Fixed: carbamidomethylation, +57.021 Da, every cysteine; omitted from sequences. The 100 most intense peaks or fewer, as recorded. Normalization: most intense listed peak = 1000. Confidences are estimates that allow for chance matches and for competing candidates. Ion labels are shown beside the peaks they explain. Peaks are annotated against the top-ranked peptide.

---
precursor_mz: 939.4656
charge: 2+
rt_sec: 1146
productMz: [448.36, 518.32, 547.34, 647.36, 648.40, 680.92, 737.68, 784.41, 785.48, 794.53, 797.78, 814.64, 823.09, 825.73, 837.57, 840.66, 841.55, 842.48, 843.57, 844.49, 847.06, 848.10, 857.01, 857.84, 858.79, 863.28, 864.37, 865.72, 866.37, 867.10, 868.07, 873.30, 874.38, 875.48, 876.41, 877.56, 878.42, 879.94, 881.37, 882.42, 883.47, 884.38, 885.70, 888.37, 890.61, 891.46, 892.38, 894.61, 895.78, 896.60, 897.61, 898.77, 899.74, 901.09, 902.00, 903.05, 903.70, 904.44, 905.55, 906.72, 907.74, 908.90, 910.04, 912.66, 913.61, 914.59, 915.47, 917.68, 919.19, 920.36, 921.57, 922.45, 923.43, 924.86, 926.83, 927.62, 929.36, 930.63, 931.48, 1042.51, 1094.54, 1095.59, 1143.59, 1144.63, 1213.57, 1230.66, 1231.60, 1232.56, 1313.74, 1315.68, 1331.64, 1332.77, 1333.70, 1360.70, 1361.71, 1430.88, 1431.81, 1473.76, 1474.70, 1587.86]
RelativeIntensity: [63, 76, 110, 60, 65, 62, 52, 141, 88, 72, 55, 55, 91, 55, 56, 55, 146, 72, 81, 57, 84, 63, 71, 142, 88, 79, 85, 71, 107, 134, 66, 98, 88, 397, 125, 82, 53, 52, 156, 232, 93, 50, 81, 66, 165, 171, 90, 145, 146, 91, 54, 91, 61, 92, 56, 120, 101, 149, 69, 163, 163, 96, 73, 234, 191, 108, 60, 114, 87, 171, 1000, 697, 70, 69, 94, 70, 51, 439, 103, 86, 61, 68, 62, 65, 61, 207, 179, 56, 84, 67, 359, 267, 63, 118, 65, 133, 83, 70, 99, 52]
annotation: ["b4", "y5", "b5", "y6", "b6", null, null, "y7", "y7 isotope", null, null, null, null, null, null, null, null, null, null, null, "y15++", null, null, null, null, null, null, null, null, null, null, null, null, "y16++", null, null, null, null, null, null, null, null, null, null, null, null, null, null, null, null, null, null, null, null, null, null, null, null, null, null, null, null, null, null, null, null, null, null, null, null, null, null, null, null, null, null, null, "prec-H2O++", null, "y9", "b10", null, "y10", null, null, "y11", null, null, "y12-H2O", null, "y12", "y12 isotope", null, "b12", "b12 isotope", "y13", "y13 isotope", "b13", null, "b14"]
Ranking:
1. KGVYVTSTEEHELNGSK: 99%
Calculated mass: 1876.9167 Da
Precursor error: -0.0 ppm
Matched intensity: 26%
Backbone bonds with an ion: 12 of 16
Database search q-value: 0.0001
Source protein: Uncharacterized protein (CHLRE_09g395800v5, A0A2K3DD74)
Position in protein: 40-56
Neutral mass: 1876.917 Da

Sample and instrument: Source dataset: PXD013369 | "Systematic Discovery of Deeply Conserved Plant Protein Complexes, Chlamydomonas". The sample material stems from Chlamydomonas reinhardtii. Sample details: run type: fraction series; material: whole cells; fraction: 50. The enzyme used for digestion was trypsin. The method of fragmentation was CID. The fragment scans are low resolution (about ±0.5 m/z).